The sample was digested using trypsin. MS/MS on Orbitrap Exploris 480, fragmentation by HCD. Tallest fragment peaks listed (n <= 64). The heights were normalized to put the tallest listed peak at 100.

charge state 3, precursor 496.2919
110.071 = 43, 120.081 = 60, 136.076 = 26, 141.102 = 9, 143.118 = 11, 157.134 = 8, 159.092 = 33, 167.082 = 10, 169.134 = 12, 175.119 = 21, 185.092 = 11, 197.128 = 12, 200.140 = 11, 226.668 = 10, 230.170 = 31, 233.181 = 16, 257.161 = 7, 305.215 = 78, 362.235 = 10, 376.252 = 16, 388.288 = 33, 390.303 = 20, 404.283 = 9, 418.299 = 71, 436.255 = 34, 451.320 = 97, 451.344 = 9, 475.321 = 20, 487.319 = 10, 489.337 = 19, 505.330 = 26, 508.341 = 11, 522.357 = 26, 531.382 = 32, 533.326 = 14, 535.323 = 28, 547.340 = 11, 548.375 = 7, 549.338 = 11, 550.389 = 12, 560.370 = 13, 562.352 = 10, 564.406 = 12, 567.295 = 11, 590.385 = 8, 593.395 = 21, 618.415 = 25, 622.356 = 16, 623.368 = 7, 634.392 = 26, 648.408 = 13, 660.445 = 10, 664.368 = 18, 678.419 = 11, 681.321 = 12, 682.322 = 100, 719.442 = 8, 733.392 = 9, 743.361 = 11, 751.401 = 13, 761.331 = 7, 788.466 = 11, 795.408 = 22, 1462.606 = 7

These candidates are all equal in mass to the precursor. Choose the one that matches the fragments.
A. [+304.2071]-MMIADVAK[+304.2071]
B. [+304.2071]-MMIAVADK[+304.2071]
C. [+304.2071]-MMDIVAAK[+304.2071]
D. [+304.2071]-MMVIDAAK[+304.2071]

Candidate C.

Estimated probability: 99%
Ion assignments:
305.215: tag ion
436.255: b1
451.320: y1
505.330: y2-NH3
522.357: y2
567.295: b2
593.395: y3
682.322: b3
795.408: b4